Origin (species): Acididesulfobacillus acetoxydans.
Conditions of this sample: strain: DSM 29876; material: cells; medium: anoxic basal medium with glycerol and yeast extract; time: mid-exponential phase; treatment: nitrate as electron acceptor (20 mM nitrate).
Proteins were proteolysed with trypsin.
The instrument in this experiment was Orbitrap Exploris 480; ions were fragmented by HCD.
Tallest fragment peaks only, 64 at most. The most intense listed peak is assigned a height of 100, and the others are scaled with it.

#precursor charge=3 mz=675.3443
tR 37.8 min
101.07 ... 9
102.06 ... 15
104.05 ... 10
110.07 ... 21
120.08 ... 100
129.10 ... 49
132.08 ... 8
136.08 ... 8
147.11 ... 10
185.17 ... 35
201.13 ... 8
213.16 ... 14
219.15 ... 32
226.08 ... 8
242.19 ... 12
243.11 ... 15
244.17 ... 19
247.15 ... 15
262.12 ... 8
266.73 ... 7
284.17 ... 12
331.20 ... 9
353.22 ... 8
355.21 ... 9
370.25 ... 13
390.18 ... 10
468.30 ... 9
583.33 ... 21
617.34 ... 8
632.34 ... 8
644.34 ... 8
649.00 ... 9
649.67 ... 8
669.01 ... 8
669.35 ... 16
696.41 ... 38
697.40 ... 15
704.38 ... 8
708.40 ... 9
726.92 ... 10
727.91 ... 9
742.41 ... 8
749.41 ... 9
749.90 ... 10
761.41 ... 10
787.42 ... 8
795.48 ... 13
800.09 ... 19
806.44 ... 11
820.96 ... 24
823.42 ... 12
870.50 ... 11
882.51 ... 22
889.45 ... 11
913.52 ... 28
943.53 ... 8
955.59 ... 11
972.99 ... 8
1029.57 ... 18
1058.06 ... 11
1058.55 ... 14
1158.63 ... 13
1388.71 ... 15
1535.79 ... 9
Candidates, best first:
* VFNQFTEEFSVLDLAHK | 0.99
Molecular formula: C94H138N22O28; Calculated mass: 2023.0051 Da; Bonds covered: 14 of 16; Source protein: NAD dependent epimerase/dehydratase family (DEACI_1122, A0A8S0W7B4); Protein positions: 289-305; Taxon: Acididesulfobacillus acetoxydans; Measured neutral mass: 2023.011 Da; Residues the ladder does not order: V1-F2, N3-Q4
Assigned peaks:
101.07 ... 9 [imm Q]
102.06 ... 15 [imm E]
104.05 ... 10 [?]
110.07 ... 21 [imm H]
120.08 ... 100 [imm F]
129.10 ... 49 [y(1)-H2O]
132.08 ... 8 [?]
136.08 ... 8 [?]
147.11 ... 10 [y(1)]
185.17 ... 35 [internal VL-CO]
201.13 ... 8 [?]
213.16 ... 14 [internal VL]
219.15 ... 32 [a(2)]
226.08 ... 8 [?]
242.19 ... 12 [?]
243.11 ... 15 [internal NQ]
244.17 ... 19 [?]
247.15 ... 15 [b(2)]
262.12 ... 8 [internal FN]
266.73 ... 7 [?]
284.17 ... 12 [y(2)]
331.20 ... 9 [?]
353.22 ... 8 [?]
355.21 ... 9 [y(3)]
370.25 ... 13 [?]
390.18 ... 10 [internal FNQ]
468.30 ... 9 [y(4)]
583.33 ... 21 [y(5)]
617.34 ... 8 [?]
632.34 ... 8 [?]
644.34 ... 8 [y(11)^2+]
649.00 ... 9 [?]
649.67 ... 8 [?]
669.01 ... 8 [?]
669.35 ... 16 [parent-H2O^3+]
696.41 ... 38 [y(6)]
697.40 ... 15 [?]
704.38 ... 8 [?]
708.40 ... 9 [?]
726.92 ... 10 [?]
727.91 ... 9 [?]
742.41 ... 8 [?]
749.41 ... 9 [?]
749.90 ... 10 [?]
761.41 ... 10 [?]
787.42 ... 8 [?]
795.48 ... 13 [y(7)]
800.09 ... 19 [?]
806.44 ... 11 [?]
820.96 ... 24 [?]
823.42 ... 12 [y(14)-H2O^2+]
870.50 ... 11 [?]
882.51 ... 22 [y(8)]
889.45 ... 11 [y(15)^2+]
913.52 ... 28 [?]
943.53 ... 8 [?]
955.59 ... 11 [?]
972.99 ... 8 [?]
1029.57 ... 18 [y(9)]
1058.06 ... 11 [?]
1058.55 ... 14 [?]
1158.63 ... 13 [y(10)]
1388.71 ... 15 [y(12)]
1535.79 ... 9 [y(13)]